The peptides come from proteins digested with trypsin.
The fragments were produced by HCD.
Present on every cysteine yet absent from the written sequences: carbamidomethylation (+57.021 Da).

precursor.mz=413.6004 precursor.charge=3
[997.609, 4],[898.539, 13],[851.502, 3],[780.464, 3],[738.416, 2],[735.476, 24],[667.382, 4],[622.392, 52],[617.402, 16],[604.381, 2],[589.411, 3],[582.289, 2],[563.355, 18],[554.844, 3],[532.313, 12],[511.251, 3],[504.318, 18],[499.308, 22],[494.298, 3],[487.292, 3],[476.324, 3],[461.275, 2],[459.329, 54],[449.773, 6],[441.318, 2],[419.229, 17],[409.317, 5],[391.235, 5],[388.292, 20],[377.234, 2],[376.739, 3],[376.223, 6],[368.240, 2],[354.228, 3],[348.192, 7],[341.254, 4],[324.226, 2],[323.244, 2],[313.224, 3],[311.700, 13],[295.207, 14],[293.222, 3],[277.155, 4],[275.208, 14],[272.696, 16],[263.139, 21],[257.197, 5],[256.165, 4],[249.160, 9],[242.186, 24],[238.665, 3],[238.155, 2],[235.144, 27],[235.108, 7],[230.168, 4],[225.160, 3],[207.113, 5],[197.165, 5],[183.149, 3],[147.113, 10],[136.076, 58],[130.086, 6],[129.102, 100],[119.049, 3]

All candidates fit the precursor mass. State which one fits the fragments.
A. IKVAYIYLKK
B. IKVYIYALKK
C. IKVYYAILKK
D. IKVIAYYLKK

Pick B, IKVYIYALKK. Tally of matched b and y ions: 11 for A, 20 for B, 16 for C and 11 for D.

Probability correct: 0.99
Peak identities:
m/z 129.102: y1-H2O
m/z 136.076: Y immonium
m/z 459.329: y4
m/z 622.392: y5
m/z 235.144: int(VY-CO)
m/z 735.476: y6
m/z 242.186: b2
m/z 499.308: y8(2+)
m/z 263.139: int(VY)
m/z 388.292: y3
m/z 504.318: b4
m/z 563.355: y9(2+)
m/z 617.402: b5
m/z 275.208: y2
m/z 898.539: y7
m/z 311.700: y5(2+)
m/z 147.113: y1
m/z 249.160: int(YI-CO)
m/z 348.192: int(IYA)
m/z 235.108: int(YA)
m/z 449.773: y7(2+)
m/z 376.223: int(VYI)
m/z 130.086: y1-NH3
m/z 391.235: int(KVY)
m/z 257.197: y2-H2O
m/z 207.113: int(YA-CO)
m/z 277.155: int(YI)
m/z 230.168: y4(2+)
m/z 341.254: b3
m/z 997.609: y8
m/z 476.324: a4
m/z 851.502: b7
m/z 780.464: b6
m/z 313.224: int(ALK)
m/z 554.844: y9-NH3(2+)
m/z 589.411: a5
m/z 487.292: b4-NH3
m/z 511.251: int(YIYA)
m/z 225.160: b2-NH3
m/z 461.275: int(IYAL)
m/z 441.318: y4-H2O
m/z 368.240: y6(2+)
m/z 324.226: b3-NH3
m/z 323.244: b3-H2O